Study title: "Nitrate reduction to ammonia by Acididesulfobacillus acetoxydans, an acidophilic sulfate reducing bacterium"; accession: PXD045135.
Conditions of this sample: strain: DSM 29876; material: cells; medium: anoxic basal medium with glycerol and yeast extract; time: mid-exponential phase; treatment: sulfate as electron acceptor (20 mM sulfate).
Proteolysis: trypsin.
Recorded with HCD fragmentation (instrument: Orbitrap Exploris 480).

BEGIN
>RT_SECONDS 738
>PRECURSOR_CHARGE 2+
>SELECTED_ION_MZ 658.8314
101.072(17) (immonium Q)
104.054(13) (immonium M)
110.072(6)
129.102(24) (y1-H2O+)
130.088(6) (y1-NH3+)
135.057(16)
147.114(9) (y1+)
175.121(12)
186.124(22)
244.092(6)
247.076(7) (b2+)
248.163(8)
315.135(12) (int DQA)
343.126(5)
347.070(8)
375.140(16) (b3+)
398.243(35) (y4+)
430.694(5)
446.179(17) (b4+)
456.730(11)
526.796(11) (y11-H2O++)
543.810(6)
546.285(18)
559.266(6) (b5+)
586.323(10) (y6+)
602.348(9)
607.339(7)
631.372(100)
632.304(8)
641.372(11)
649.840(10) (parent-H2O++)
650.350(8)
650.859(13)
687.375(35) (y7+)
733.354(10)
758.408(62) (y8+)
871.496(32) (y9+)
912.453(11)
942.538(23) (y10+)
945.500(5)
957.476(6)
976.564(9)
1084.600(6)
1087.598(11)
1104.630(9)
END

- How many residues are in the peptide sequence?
  It contains 13 residues.

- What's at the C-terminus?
  Lysine (K).

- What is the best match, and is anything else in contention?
  MDQALATSTPGPK (confidence 99%)

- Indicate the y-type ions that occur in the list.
  y1, y4, y6, y7, y8, y9 and y10.

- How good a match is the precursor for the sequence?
  m/z (calc) = 658.8294; error = +3.1 ppm.

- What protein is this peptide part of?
  Chromate transporter, chromate ion transporter (DEACI_0592, A0A8S0WYH8), residues 1 to 13.